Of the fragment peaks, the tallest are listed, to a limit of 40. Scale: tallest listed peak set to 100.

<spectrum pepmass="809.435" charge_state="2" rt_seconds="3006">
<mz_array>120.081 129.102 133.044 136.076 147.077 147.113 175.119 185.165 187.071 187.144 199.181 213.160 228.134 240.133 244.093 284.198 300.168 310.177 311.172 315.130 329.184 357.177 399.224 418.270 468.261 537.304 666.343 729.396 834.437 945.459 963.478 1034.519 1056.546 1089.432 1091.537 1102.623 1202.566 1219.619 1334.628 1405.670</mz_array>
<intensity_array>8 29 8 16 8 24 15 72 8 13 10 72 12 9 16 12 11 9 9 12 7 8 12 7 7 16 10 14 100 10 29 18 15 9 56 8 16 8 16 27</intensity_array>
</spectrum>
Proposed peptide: KQQMTAQEAAISALK [probable, 90%]
Chemical formula: C68H120N20O23S
Theoretical neutral mass: 1616.8556 Da
Intensity explained: 11%
Protein match: Uncharacterized protein (GL50803_006330, A8BLW4)
Position in protein: 9-23
Neutral mass: 1616.855 Da
Order not fixed by the main ion series: K1-M4, T5-E8, A9-I11, S12-L14
Fragment ions: y1-H2O = 129.102, y1 = 147.113, b8 = 945.459, b2-NH3 = 240.133, y11 = 1102.623, y4 = 418.270

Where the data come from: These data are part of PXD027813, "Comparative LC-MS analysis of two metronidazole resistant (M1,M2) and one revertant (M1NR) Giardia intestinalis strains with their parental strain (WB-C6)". The analysed material came from Giardia lamblia ATCC 50803. Conditions of this sample: material: trophozoite cells; medium: TYI-S-33; strain: WB-C6; genotype: parental, metronidazole sensitive. Digestion protease: trypsin. Precursors were fragmented using HCD; instrument: Q Exactive Plus.